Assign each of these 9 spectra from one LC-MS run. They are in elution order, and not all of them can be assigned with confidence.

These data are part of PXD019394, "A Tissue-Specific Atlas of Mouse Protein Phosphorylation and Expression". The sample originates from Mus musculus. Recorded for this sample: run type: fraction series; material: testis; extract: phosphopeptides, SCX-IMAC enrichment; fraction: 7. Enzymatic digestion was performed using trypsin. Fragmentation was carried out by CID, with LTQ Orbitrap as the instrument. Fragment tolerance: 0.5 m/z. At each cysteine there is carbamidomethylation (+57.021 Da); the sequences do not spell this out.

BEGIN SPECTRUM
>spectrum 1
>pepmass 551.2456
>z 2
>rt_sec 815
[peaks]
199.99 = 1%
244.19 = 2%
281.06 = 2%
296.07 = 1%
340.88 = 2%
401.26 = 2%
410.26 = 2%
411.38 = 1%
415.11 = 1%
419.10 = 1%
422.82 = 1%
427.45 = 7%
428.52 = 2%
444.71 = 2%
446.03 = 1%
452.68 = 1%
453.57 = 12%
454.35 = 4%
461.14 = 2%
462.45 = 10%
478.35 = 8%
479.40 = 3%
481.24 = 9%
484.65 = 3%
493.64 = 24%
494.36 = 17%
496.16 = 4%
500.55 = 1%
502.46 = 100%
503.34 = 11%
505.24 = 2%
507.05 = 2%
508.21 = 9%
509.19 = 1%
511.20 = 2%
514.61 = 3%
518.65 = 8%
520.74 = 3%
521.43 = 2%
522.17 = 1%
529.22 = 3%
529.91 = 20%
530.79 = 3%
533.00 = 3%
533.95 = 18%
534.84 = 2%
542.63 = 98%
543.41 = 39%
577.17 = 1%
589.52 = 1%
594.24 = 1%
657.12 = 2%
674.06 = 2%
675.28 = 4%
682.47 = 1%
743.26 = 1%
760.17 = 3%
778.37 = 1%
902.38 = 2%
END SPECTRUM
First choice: unknown
Precursor neutral mass: 1100.477 Da

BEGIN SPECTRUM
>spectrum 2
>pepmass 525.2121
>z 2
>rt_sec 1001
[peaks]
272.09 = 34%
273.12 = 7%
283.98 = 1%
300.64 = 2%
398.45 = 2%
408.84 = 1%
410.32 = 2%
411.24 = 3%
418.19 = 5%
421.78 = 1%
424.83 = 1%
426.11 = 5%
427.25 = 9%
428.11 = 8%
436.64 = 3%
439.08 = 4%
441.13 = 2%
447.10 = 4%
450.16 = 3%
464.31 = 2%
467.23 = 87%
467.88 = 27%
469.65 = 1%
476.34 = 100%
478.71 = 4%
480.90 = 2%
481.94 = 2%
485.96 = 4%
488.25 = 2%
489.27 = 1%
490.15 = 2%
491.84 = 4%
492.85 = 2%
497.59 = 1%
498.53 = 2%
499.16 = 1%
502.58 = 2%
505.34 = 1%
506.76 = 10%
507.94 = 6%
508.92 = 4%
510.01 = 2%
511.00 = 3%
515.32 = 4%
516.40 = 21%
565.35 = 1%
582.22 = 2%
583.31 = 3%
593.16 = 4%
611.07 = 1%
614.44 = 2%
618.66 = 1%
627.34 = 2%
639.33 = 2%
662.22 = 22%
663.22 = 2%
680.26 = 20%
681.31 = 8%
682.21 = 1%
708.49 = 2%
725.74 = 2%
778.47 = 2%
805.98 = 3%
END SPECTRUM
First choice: none found
Precursor neutral mass: 1048.410 Da

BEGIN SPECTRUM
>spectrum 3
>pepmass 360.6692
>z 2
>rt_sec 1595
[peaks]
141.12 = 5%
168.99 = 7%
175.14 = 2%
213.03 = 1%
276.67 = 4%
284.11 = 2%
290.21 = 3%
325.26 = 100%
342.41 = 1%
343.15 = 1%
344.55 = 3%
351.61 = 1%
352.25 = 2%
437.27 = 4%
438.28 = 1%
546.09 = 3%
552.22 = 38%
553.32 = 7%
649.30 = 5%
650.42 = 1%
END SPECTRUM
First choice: no peptide assigned
Precursor neutral mass: 719.324 Da

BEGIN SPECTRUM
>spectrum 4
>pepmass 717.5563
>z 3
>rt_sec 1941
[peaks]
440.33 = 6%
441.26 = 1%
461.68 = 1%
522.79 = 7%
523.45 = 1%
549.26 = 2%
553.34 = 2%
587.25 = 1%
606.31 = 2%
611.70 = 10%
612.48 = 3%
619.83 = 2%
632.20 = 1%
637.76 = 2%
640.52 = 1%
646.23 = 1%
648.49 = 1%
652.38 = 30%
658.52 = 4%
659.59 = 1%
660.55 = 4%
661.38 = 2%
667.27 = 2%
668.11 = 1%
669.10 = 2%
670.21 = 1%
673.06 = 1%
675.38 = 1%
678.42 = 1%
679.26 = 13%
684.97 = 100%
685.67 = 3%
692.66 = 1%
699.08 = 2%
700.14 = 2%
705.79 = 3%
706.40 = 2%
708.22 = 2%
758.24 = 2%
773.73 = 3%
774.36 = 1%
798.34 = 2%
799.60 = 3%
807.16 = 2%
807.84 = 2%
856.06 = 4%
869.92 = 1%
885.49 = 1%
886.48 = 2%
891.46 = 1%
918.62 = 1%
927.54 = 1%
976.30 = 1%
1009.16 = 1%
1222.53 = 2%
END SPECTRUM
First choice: unknown
Precursor neutral mass: 2149.647 Da

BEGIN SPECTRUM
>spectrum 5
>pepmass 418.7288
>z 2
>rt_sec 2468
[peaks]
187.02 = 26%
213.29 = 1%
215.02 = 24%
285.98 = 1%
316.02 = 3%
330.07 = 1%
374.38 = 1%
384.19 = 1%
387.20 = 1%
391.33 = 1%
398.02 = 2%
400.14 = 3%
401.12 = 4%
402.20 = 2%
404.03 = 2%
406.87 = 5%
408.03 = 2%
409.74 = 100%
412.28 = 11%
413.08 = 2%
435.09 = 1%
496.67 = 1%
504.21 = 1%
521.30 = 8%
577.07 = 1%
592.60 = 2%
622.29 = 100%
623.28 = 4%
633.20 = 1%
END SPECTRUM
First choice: DVTFNLK, 65%
Precursor neutral mass: 835.443 Da
Annotation: {"prec-H2O^2": 409.74, "y5": 622.29, "a2": 187.02, "b2": 215.02, "y4": 521.30, "y5 13C": 623.28, "b3": 316.02}

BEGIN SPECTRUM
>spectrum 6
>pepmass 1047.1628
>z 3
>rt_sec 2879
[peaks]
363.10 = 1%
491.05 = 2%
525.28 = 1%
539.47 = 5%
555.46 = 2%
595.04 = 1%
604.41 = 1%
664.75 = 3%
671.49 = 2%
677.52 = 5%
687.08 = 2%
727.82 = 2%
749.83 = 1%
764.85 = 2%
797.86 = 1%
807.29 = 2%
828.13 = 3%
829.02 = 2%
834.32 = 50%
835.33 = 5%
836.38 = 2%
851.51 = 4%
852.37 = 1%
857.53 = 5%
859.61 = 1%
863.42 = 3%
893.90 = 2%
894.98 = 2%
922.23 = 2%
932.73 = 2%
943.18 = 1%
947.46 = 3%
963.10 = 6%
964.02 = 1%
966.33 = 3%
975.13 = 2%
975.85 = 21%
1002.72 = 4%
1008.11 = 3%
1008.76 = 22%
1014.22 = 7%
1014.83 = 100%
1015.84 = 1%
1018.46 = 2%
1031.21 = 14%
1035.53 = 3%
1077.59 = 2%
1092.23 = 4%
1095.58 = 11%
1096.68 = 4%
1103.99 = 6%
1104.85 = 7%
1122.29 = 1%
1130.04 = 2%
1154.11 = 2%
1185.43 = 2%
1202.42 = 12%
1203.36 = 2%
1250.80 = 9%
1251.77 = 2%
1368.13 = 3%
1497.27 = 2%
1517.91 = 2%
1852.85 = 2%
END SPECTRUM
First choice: no confident match
Precursor neutral mass: 3138.467 Da

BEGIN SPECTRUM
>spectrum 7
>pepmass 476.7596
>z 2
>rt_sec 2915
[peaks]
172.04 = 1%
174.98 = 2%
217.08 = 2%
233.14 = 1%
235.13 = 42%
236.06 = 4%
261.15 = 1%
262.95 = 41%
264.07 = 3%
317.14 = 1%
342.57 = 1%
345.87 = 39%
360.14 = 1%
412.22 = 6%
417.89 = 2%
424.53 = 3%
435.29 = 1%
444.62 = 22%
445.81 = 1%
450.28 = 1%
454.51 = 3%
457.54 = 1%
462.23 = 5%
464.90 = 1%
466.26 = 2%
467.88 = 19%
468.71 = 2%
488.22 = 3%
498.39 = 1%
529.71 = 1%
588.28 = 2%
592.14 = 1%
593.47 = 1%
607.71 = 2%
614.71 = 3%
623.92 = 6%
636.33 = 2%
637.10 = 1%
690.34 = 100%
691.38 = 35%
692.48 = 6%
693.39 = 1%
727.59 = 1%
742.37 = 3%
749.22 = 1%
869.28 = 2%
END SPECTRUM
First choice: DFPLYLGK, 35%
Precursor neutral mass: 951.505 Da
Annotation: {"y6": 690.34, "a2": 235.13, "b2": 262.95, "y6^2": 345.87, "y6 13C": 691.38, "prec-H2O^2": 467.88, "y4-H2O": 462.23}

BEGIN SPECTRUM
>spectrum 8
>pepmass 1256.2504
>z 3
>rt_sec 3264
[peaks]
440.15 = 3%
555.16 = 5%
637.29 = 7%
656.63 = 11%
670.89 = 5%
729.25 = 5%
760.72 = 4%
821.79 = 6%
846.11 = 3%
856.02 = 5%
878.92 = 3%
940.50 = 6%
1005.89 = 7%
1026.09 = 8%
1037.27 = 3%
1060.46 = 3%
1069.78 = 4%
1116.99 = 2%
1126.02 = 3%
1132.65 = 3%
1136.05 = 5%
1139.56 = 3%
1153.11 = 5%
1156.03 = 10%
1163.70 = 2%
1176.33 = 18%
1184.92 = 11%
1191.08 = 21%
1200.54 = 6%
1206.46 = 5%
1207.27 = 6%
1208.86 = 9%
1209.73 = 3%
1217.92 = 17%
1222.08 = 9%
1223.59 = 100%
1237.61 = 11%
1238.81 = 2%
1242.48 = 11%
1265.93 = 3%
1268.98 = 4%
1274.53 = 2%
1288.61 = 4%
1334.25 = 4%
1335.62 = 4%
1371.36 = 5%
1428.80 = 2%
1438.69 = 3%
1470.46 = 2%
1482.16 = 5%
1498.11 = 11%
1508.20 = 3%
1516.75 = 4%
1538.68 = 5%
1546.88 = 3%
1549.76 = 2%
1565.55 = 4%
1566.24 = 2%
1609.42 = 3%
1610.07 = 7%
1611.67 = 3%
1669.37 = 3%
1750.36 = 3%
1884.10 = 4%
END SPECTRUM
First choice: ANQS[+79.9663]RPNSSALET[+79.9663]LGGEALTNGGLELPSSVTPSHSK, 15% or ANQSRPNS[+79.9663]SALET[+79.9663]LGGEALTNGGLELPSSVTPSHSK, 15% or ANQSRPNSS[+79.9663]ALET[+79.9663]LGGEALTNGGLELPSSVTPSHSK, 10% or ANQS[+79.9663]RPNSS[+79.9663]ALETLGGEALTNGGLELPSSVTPSHSK, 10%
Precursor neutral mass: 3765.729 Da
Annotation for the first candidate: {"prec-H3PO4^3": 1223.59, "b23-H2O^2 or b23-NH3^2": 1184.92, "y6": 656.63, "b29-H2O^2 or b29-NH3^2": 1498.11, "b12-H3PO4": 1237.61, "b22-H2O^2": 1156.03, "b5": 637.29, "y17^2": 856.02, "b11": 1206.46, "y22^2": 1069.78, "b12": 1335.62, "y26-H3PO4^2": 1288.61, "y11": 1139.56, "b25-H3PO4^2": 1265.93, "y23^2": 1126.02, "b14-H2O": 1611.67, "y14": 1438.69}

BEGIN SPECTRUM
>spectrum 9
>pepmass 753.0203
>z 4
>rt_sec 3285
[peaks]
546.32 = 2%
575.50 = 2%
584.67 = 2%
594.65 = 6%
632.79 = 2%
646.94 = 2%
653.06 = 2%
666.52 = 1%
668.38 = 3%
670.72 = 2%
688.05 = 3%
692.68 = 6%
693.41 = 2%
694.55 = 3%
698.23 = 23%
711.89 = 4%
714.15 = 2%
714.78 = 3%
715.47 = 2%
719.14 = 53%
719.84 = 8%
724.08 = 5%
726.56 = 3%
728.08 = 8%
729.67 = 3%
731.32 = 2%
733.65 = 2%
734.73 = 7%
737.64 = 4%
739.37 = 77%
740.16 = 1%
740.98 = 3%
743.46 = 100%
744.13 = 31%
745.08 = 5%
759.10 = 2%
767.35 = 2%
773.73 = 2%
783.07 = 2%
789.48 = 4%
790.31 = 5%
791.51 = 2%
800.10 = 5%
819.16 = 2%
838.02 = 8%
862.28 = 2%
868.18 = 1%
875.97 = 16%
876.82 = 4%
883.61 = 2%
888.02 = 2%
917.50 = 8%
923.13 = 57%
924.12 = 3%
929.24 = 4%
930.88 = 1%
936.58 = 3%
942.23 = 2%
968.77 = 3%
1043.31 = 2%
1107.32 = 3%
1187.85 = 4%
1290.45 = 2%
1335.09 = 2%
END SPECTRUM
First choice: unidentified
Precursor neutral mass: 3008.052 Da